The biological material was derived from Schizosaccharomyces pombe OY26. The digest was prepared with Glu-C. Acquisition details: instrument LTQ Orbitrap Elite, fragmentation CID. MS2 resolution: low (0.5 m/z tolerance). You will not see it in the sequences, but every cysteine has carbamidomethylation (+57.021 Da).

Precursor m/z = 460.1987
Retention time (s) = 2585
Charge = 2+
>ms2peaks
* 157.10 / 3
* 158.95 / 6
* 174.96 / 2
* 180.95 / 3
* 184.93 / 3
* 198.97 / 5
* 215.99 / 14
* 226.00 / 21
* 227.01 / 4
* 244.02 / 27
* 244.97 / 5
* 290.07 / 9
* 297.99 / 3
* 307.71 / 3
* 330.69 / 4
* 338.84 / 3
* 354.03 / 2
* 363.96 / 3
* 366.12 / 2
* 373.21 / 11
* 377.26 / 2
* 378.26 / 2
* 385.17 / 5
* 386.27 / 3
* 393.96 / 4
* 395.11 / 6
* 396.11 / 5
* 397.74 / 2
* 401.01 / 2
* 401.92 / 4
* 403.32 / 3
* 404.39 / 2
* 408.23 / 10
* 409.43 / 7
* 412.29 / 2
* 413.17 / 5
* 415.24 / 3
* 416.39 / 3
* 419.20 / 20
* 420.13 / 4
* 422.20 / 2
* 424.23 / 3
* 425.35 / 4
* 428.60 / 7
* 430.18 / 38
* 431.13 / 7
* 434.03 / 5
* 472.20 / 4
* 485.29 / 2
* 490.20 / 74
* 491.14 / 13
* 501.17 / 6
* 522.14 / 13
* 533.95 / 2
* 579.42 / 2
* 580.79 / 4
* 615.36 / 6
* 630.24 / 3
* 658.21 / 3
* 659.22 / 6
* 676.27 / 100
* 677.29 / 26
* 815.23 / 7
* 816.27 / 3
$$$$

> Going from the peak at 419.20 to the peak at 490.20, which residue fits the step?
The peaks are 71.00 apart, matching alanine (A) with residue mass 71.04.

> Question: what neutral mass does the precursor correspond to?
(m/z − 1.00728) × 2 = 918.383 Da.

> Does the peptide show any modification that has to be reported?
No, there is none to report.

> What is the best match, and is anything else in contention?
- NEWAEDR | confident

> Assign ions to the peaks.
676.27: y5; 490.20: y4; 430.18: b3; 244.02: b2; 677.29: y5 isotope; 226.00: b2-H2O; 419.20: y3; 215.99: a2; 491.14: y4 isotope; 290.07: y2; 431.13: b3 isotope; 501.17: b4; 659.22: y5-NH3; 413.17: b3-NH3; 420.13: y3 isotope; 472.20: y4-H2O; 630.24: b5; 157.10: y1-H2O; 658.21: y5-H2O

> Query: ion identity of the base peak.
That peak, m/z 676.27, is y5: the last 5 residues (WAEDR), charge 1+.

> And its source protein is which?
Suppressor of kinetochore protein 1 (skp1, Q9Y709), residues 155 to 161.